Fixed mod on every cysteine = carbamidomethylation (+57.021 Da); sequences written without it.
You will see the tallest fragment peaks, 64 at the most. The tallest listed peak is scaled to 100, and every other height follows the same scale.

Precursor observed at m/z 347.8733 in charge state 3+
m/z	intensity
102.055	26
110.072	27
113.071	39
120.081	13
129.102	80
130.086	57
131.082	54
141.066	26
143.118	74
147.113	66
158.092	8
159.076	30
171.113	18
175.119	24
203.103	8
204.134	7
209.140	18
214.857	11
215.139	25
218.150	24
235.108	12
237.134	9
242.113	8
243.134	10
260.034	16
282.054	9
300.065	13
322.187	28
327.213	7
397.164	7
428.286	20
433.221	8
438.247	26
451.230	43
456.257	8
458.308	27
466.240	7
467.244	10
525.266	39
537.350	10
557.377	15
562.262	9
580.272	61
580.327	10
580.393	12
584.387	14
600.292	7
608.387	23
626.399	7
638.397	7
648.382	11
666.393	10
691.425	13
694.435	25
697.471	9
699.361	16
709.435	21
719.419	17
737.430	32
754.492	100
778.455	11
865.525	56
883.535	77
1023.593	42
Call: GTEGLRPLAK (0.99)
PTMs: none | Chemical formula: C45H80N14O14 | Mass error: +0.2 ppm | Cleavages seen: 7 of 9
Fragment ions:
102.055,imm E
129.102,y1-H2O
130.086,y1-NH3
131.082,a2
141.066,b2-H2O
147.113,y1
159.076,b2
218.150,y2
327.213,internal-GLR
428.286,y4
456.257,internal-EGLR
584.387,y5
697.471,y6
754.492,y7
865.525,y8-H2O
883.535,y8

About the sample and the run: Organism: Homo sapiens. Experimental condition: strain: U2OS; material: cell lysate pull-down (bound fraction); extract: nanotrap immunoprecipitation. Peptides were produced with trypsin as the protease. Spectra from Q Exactive HF. Multiply charged fragments may be listed at their singly charged m/z, since the data were charge-deconvoluted.